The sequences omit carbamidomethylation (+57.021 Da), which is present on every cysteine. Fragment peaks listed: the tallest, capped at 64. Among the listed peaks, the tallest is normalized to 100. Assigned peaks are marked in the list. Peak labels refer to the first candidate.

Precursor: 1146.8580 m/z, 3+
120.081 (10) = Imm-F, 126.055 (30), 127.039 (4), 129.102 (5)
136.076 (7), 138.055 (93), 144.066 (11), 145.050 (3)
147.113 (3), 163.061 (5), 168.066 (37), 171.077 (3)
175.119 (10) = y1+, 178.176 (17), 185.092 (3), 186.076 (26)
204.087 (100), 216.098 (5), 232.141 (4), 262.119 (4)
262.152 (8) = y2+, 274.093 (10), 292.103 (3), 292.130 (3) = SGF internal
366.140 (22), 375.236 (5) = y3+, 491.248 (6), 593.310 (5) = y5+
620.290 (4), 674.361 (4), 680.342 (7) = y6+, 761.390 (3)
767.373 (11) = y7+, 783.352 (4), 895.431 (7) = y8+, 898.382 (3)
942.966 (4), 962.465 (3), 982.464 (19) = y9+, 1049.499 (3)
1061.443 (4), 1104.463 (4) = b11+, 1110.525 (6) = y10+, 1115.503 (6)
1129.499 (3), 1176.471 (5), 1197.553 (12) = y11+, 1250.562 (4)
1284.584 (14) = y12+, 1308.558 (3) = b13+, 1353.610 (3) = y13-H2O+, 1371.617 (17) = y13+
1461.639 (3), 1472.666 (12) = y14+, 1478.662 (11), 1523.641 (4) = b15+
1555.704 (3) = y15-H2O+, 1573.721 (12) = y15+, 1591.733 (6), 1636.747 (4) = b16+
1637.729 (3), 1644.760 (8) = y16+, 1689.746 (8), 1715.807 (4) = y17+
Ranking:
- GSMTSLESSHSGFSQLSAATTSSSQSQSSSMISR | 99%
Calculated mass: 3437.5311 Da | Error: +6.1 ppm | Intensity explained: 28% | Protein: SEC14-like protein 1 (Sec14l1, A8Y5H7)

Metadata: Sample conditions: organism: Mus musculus; material: brain; treatment: untreated; extract: MAX glycopeptide enrichment. Peptides were generated by digestion with trypsin. Instrument: Orbitrap Fusion Lumos (fragmentation by HCD).